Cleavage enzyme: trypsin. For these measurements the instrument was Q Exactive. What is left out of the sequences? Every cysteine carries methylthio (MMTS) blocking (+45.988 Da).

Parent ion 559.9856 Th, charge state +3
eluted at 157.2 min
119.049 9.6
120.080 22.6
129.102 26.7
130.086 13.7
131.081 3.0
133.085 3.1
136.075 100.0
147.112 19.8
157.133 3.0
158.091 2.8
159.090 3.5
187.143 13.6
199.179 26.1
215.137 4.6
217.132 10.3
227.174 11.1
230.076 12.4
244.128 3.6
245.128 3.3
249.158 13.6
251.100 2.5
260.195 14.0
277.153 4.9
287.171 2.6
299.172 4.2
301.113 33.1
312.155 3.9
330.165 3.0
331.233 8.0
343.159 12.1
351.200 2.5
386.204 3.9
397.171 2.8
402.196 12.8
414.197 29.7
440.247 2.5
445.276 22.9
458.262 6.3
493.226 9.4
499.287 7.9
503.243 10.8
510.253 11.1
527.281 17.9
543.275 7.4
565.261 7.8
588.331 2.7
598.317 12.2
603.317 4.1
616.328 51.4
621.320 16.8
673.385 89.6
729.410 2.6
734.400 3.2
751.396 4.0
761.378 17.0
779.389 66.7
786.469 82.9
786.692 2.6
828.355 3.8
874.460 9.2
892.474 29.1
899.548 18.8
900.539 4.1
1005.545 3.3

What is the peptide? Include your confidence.
SAKDTLYILLDNALK (confidence 99%)

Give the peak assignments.
y(1)-H2O at 129.102, y(1)-NH3 at 130.086, a(2) at 131.081, Y immonium at 136.075, y(1) at 147.112, internal-TL-CO at 187.143, internal-IL-CO at 199.179, internal-TL at 215.137, internal-IL at 227.174, internal-DN at 230.076, internal-KD at 244.128, internal-LY-CO at 249.158, y(2) at 260.195, internal-LY at 277.153, b(3) at 287.171, internal-NAL at 299.172, internal-DNA at 301.113, internal-DTL-H2O at 312.155, internal-DTL at 330.165, y(3) at 331.233, internal-LDN at 343.159, b(4) at 402.196, internal-LDNA at 414.197, y(4) at 445.276, internal-KDTL at 458.262, internal-DTLY at 493.226, b(5) at 503.243, y(5)-NH3 at 543.275, a(6) at 588.331, b(6)-H2O at 598.317, b(6) at 616.328, y(6) at 673.385, a(7) at 751.396, b(7)-H2O at 761.378, b(7) at 779.389, y(7) at 786.469, b(8)-H2O at 874.460, b(8) at 892.474, y(8) at 899.548

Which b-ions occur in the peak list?
b3, b4, b5, b6, b7 and b8.